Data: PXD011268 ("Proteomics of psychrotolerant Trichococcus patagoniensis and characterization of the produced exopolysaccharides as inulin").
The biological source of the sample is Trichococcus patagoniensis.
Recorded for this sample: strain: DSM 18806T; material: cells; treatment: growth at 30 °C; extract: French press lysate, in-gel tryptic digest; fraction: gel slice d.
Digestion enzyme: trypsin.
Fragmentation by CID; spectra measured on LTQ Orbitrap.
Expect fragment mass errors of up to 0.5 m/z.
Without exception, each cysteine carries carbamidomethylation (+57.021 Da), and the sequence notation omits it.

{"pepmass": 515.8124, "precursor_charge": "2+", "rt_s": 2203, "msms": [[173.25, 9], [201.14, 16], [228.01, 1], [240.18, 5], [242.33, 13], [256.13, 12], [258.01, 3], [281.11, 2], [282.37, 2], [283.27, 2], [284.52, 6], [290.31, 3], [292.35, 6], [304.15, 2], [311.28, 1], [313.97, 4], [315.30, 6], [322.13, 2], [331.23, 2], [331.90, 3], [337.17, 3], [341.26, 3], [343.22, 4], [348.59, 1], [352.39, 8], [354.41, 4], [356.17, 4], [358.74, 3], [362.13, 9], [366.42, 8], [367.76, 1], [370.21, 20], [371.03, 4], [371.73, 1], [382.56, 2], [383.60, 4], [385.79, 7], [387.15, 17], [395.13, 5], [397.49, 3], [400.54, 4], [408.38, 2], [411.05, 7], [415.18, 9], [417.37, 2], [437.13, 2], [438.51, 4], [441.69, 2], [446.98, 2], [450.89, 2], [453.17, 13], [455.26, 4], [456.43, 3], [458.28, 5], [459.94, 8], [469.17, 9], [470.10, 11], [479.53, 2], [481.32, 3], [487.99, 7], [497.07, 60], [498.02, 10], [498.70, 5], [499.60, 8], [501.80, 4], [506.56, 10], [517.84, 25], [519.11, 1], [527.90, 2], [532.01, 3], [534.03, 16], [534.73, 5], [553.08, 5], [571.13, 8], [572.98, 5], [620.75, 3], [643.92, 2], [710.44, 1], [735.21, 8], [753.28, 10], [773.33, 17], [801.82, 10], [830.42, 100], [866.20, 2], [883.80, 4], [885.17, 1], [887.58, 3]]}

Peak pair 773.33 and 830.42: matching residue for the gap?
Peak-to-peak difference 57.09; matches glycine (G), residue mass 57.02.

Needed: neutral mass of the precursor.
1029.610 Da = 2 × (m/z − 1.00728).

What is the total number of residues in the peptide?
Peptide length = 10 residues.

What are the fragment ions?
201.14 b2
240.18 b3-H2O
258.01 b3
356.17 y3-NH3
387.15 b4
506.56 p-H2O²⁺
571.13 b6
753.28 b8-H2O
773.33 y7
830.42 y8

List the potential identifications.
SIGEAISILK
Conf.: 90%
Other contenders: -

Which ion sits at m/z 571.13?
m/z: 571.13 | Ion: b6 | Description: the first 6 residues (SIGEAI), charge 1+

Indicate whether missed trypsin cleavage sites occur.
No, none.